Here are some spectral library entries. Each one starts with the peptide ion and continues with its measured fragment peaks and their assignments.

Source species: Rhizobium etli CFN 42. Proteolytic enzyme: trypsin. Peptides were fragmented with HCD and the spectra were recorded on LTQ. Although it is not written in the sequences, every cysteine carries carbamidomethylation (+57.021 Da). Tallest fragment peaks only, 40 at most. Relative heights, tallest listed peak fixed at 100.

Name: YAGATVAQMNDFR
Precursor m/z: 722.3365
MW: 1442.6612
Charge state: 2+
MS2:
120.081:20 F immonium
129.111:100
136.076:23 Y immonium
175.119:42 y1
178.257:18
178.267:68
207.113:17 a2
232.141:16
235.108:13 b2
245.206:55
273.201:21
274.188:33
288.175:28
292.130:16 b3
322.188:16 y2
344.238:12
414.247:20
415.275:17
486.313:20
557.350:12
574.277:22
623.297:13
658.399:17
694.374:12
699.818:19
747.402:26
810.355:15 y6
831.955:29
854.437:17
881.395:45 y7
894.470:37
918.984:12
946.974:12
968.513:18
980.463:18 y8
985.590:15
1022.528:21
1081.511:26 y9
1109.565:31
1209.570:19 y11
$$$$
Confidence: 99%

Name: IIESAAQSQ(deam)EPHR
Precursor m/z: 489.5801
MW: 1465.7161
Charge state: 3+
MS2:
117.103:6
129.111:10
175.119:11 y1
178.268:3
187.145:5
199.181:23 a2
200.140:4
211.108:12
215.139:3
227.176:7 b2
228.135:50
240.098:10
244.093:46
245.077:44
257.125:3
262.104:100
262.152:74
270.109:4
305.173:4
339.168:4
341.146:3
356.109:3
356.194:16
372.152:8
373.136:11
388.230:9
390.163:7
409.232:12 y3
472.205:6
538.274:5 y4
634.298:5
667.317:5 y5
674.348:16
754.350:17 y6
765.318:4
775.452:4
807.422:5
865.382:3 y7-NH3
882.408:10 y7
953.447:7 y8
$$$$
Confidence: 99%